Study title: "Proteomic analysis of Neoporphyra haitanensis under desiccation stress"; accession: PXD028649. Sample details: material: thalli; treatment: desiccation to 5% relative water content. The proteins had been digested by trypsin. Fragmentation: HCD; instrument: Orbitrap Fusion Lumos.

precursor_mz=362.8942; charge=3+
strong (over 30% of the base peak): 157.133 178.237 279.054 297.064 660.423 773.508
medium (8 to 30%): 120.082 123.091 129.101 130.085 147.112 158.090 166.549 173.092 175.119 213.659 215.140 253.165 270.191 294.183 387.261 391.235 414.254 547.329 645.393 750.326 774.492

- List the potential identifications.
  1. IEAIIRPFK | very high

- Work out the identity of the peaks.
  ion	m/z
y(5)	660.42
y(6)	773.51
y(4)	547.33
y(1)	147.11
y(3)	391.24
y(1)-H2O	129.10
y(2)	294.18
int. IR	270.19
a(2)	215.14
y(6) 2+	387.26
y(7)-NH3 2+	414.25
Imm-F	120.08
y(1)-NH3	130.09

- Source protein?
  Nitrogen regulatory protein P-II (glnB, Q1XDN3, Pyropia yezoensis), residues 4 to 12 (other genes whose proteins hold it: 1).

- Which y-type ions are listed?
  y1, y2, y3, y4, y5 and y6.

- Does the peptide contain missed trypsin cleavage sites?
  None.